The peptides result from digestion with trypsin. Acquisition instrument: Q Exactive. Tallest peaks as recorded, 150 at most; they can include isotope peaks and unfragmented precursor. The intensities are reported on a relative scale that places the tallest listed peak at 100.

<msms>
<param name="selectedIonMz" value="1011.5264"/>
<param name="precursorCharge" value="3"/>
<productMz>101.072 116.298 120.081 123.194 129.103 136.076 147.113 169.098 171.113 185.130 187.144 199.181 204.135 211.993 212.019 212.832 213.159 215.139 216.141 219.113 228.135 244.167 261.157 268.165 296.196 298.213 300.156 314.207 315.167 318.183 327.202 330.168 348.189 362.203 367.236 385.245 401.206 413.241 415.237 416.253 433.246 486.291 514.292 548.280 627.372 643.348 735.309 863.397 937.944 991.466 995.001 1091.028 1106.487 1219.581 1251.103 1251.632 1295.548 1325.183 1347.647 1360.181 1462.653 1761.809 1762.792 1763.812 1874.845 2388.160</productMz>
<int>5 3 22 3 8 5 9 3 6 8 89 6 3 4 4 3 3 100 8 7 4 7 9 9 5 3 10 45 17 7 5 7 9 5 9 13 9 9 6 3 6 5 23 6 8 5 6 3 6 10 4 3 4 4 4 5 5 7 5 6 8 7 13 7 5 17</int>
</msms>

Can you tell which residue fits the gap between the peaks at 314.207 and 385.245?
For a gap of 71.038, the match is alanine (A), with residue mass 71.037.

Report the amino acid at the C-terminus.
K = lysine.

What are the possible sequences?
1. TLVAFLTDLALIADIDQLDQKEEESGGK (prob. 0.99)

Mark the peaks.
101.072 immonium Q | 120.081 immonium F | 129.103 y(1)-H2O+ | 147.113 y(1)+ | 171.113 internal VA | 185.130 internal LA | 187.144 a(2)+ | 204.135 y(2)+ | 213.159 internal LV | 215.139 b(2)+ | 216.141 b(2)+ isotope | 219.113 internal AF | 261.157 y(3)+ | 296.196 b(3)-H2O+ | 298.213 internal LAL | 300.156 internal DLA | 314.207 b(3)+ | 318.183 internal VAF | 330.168 internal LTD | 348.189 y(4)+ | 367.236 b(4)-H2O+ | 385.245 b(4)+ | 401.206 internal TDLA | 413.241 internal DLAL | 433.246 internal AFLT | 514.292 b(5)-H2O+ | 735.309 y(7)+ | 863.397 y(8)+ | 937.944 y(17)++ | 991.466 y(9)+ | 1106.487 y(10)+ | 1219.581 y(11)+ | 1347.647 y(12)+ | 1360.181 y(25)++ | 1462.653 y(13)+ | 1761.809 y(16)+ | 2388.160 y(22)+

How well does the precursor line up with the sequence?
theoretical_mz=1011.5273; error=-0.9 ppm.